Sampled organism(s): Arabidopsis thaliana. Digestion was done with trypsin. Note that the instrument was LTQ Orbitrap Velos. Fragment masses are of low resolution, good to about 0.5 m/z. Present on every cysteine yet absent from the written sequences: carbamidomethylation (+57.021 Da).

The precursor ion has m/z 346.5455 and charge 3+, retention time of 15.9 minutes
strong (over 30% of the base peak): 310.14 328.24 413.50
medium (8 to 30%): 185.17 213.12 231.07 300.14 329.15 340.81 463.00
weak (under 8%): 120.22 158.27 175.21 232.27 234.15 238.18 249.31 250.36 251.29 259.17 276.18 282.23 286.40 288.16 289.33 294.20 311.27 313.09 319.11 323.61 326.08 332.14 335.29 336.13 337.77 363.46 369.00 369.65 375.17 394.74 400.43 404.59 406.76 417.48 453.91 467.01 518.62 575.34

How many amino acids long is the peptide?
Residues: 9.

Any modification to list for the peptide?
No modification to report.

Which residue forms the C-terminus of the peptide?
R (arginine).

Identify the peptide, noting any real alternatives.
LVHLGTNKR - 90%

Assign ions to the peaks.
- a2, 185.17
- b2, 213.12
- b3-H2O, 332.14
- p-H2O+++, 340.81
- y7++, 413.50
- y8++, 463.00
- y5, 575.34

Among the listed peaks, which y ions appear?
y5, y7 and y8.

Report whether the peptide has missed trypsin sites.
Missed cleavages: 1; C-terminal to K8.